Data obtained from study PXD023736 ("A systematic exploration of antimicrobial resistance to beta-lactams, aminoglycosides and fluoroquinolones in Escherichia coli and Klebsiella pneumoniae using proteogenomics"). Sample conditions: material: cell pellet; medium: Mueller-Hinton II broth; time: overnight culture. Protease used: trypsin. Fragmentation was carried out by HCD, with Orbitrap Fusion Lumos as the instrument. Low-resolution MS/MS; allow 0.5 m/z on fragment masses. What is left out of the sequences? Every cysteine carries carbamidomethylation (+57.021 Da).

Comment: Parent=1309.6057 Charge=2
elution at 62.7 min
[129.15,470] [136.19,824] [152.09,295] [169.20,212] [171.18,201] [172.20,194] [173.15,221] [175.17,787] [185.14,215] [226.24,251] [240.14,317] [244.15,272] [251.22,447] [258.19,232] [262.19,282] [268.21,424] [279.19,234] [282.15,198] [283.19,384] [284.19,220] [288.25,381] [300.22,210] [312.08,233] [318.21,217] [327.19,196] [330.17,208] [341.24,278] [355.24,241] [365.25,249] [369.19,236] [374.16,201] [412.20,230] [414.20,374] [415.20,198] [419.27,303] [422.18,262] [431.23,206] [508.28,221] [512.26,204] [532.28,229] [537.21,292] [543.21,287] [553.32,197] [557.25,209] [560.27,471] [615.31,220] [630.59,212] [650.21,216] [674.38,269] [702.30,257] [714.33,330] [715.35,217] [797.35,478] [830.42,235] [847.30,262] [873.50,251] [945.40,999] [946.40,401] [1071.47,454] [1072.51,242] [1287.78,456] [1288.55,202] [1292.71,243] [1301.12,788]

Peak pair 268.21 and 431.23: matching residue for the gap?
Subtraction gives 163.02, which matches the residue mass of tyrosine (Y) (163.06).

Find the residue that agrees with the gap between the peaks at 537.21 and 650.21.
The observed gap, 113.00, agrees with the residue mass of leucine or isoleucine (L/I), 113.08.

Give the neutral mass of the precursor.
That works out to 2617.197 Da: (m/z − 1.00728) × 2.

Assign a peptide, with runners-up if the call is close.
(pyro)-QRYEAAKDEEFTLQEFLTTCR
P(correct): 90%

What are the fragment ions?
175.17 y_1, 537.21 y_4, 650.21 y_5, 797.35 y_6, 268.21 b_2, 431.23 b_3, 560.27 b_4, 702.30 b_6, 830.42 b_7, 945.40 b_8, 318.21 y_2-NH3, 414.20 b_3-NH3, 543.21 b_4-NH3, 240.14 a_2, 532.28 a_4, 674.38 a_6, 136.19 immonium Y, 946.40 b_8+i

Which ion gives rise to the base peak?
For m/z 945.40, the assignment is b_8: the first 8 residues (QRYEAAKD), charge 1+.

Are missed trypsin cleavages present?
The missed-cleavage count is 2, with no cut after R2 and K7.

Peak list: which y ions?
y1, y4, y5 and y6.

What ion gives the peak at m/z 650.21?
The ion at m/z 650.21 is y_5, corresponding to the last 5 residues (LTTCR), charge 1+.